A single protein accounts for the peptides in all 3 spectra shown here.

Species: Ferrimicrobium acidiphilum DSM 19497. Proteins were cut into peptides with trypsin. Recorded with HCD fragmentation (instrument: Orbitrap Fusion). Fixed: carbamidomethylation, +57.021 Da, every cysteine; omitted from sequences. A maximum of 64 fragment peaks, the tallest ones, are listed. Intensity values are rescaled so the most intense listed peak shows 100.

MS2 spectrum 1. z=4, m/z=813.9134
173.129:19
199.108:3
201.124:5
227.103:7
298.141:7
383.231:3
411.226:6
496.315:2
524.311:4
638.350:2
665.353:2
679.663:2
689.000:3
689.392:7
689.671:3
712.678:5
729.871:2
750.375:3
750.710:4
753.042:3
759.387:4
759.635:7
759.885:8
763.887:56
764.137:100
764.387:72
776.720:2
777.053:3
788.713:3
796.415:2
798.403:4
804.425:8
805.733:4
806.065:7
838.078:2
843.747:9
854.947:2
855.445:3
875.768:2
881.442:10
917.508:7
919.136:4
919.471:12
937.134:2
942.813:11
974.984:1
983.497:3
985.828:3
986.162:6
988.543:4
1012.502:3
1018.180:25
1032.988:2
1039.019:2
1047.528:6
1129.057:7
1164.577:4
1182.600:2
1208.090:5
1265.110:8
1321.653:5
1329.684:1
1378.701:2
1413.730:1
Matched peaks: 689.392 y7; 804.425 y8; 917.508 y9; 988.543 y10; 1329.684 y13; 665.353 y13++; 729.871 y14++; 798.403 y15++; 854.947 y16++; 919.471 y17++; 983.497 y18++; 1047.528 y19++; 1129.057 y20++; 753.042 y20+++; 1164.577 y21++; 776.720 y21+++; 1208.090 y22++; 805.733 y22+++; 1265.110 y23++; 843.747 y23+++; 1321.653 y24++; 881.442 y24+++; 919.136 y25+++; 1413.730 y26++; 942.813 y26+++; 985.828 y27+++; 1018.180 y28+++; 763.887 y28++++; 201.124 b2; 974.984 y18-NH3++; 1039.019 y19-NH3++; 173.129 a2; 298.141 internal PEA; 411.226 internal PEAL; 524.311 internal PEALL; 638.350 internal PEALLN; 764.137 y28++++ iso1; 764.387 y28++++ iso2; 777.053 y21+++ iso1; 806.065 y22+++ iso1; 855.445 y16++ iso1; 986.162 y27+++ iso1
Proposed peptide: TVPEALLNSAYQQELHEFGHALDGSGISLR
Confidence: 0.99

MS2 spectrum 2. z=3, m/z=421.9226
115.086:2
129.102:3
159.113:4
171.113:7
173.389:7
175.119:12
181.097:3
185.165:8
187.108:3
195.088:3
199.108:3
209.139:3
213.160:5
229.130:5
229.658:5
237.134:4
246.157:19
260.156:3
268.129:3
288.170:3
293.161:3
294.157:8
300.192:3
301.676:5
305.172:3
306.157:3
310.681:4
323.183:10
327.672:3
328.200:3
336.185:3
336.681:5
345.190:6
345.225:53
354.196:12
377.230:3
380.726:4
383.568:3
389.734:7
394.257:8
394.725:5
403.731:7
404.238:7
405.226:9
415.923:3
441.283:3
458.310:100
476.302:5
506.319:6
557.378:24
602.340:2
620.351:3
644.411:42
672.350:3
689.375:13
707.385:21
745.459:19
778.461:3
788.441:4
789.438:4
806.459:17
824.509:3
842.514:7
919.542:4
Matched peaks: 175.119 y1; 246.157 y2; 345.225 y3; 458.310 y4; 229.658 y4++; 557.378 y5; 644.411 y6; 745.459 y7; 842.514 y8; 323.183 b3; 260.156 b5++; 620.351 b6; 310.681 b6++; 707.385 b7; 354.196 b7++; 806.459 b8; 403.731 b8++; 919.542 b9; 229.130 y2-NH3; 328.200 y3-NH3; 441.283 y4-NH3; 824.509 y8-H2O; 305.172 b3-H2O; 306.157 b3-NH3; 404.238 b4-H2O; 405.226 b4-NH3; 602.340 b6-H2O; 301.676 b6-H2O++; 689.375 b7-H2O; 345.190 b7-H2O++; 788.441 b8-H2O; 394.725 b8-H2O++; 778.461 a8; 415.923 precursor-H2O+++; 159.113 internal SV-CO; 171.113 internal VA; 181.097 internal PT-H2O; 185.165 internal VL-CO; 187.108 internal SV; 195.088 internal GH; 199.108 internal PT; 209.139 internal HV-CO; 213.160 internal VL; 237.134 internal HV; 294.157 internal GHV; 300.192 internal SVL; 789.438 b8-H2O iso1
Proposed peptide: KGHVPTSVLVAR
Confidence: 0.99

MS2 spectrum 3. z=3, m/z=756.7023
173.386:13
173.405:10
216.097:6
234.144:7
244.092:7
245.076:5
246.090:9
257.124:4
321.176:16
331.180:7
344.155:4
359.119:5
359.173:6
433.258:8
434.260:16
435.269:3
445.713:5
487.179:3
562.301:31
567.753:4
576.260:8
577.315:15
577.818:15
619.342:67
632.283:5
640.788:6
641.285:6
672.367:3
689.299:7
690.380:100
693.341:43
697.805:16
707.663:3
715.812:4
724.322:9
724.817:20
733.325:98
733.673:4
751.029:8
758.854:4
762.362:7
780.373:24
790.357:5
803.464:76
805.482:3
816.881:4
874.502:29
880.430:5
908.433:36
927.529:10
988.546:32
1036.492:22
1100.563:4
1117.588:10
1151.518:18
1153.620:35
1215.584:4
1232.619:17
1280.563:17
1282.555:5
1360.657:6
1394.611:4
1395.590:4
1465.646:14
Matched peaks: 234.144 y2; 321.176 y3; 434.260 y4; 619.342 y6; 690.380 y7; 803.464 y8; 874.502 y9; 988.546 y10; 1117.588 y11; 1232.619 y12; 433.258 b3; 562.301 b4; 693.341 b5; 780.373 b6; 908.433 b7; 1036.492 b8; 1151.518 b9; 576.260 b9++; 1280.563 b10; 640.788 b10++; 1394.611 b11; 697.805 b11++; 1465.646 b12; 733.325 b12++; 672.367 y7-H2O; 1100.563 y11-NH3; 1215.584 y12-NH3; 762.362 b6-H2O; 445.713 b7-H2O++; 567.753 b9-NH3++; 689.299 b11-NH3++; 724.322 b12-H2O++; 724.817 b12-NH3++; 751.029 precursor-NH3+++; 216.097 internal SQ; 244.092 internal QD; 245.076 internal DE; 257.124 internal QQ; 344.155 internal SQQ; 359.119 internal DEN; 487.179 internal QDEN; 641.285 b10++ iso1
Proposed peptide: RYLEMSQQDENALAGQLSSK
Confidence: 0.99

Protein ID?
Trigger factor (tig, A0A0D8FY46).

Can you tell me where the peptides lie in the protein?
KGHVPTSVLVAR (47-58), TVPEALLNSAYQQELHEFGHALDGSGISLR (302-331), RYLEMSQQDENALAGQLSSK (332-351).

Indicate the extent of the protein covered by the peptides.
Together they cover 62 out of 460 residues (13%).